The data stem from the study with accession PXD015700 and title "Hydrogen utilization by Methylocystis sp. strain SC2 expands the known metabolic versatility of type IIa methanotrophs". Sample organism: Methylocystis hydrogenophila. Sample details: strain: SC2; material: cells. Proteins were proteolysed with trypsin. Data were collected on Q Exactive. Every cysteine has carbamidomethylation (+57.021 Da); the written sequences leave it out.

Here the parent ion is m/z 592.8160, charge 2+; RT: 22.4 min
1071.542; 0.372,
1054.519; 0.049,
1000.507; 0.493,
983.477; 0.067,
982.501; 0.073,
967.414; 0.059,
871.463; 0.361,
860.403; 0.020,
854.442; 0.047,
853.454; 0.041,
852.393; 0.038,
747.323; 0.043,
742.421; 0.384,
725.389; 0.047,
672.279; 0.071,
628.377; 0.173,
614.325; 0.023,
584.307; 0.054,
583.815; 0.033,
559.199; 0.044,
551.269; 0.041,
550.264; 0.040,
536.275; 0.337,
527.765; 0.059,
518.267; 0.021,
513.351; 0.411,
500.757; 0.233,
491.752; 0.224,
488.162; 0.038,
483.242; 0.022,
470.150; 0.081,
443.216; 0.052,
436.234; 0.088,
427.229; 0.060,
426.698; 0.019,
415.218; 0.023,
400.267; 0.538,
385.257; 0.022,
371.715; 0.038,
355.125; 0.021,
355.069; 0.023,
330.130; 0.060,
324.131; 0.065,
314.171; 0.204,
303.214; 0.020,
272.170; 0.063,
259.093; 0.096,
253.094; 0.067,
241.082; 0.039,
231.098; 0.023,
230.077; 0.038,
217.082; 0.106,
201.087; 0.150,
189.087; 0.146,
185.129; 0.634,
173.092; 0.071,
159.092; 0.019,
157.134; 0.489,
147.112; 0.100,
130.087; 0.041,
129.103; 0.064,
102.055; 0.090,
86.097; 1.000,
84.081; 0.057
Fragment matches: 84.081 imm K-NH3, 86.097 imm L/I, 102.055 imm E, 129.103 y1-H2O, 130.087 y1-NH3, 147.112 y1, 157.134 a2, 173.092 int. AE-CO, 185.129 b2, 201.087 int. AE, 230.077 int. ND, 231.098 int. EE-CO, 241.082 int. EE-H2O, 259.093 int. EE, 303.214 y2, 314.171 b3, 330.130 int. AEE, 371.715 y6^2+, 400.267 y3, 415.218 a4, 427.229 y7-H2O^2+, 436.234 y7^2+, 443.216 b4, 488.162 int. EEND, 491.752 y8-H2O^2+, 500.757 y8^2+, 513.351 y4, 527.765 y9-NH3^2+, 536.275 y9^2+, 583.815 p-H2O^2+, 584.307 p-NH3^2+, 628.377 y5, 672.279 b6, 725.389 y6-NH3, 742.421 y6, 853.454 y7-H2O, 854.442 y7-NH3, 871.463 y7, 982.501 y8-H2O, 983.477 y8-NH3, 1000.507 y8, 1054.519 y9-NH3, 1071.542 y9
Candidates:
#1 IAEENDIPRK - near certain
Precursor error: -1.9 ppm | Share of listed intensity explained: 88% | Cleavages seen: 9 of 9 | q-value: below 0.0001 | Order taken from the database: none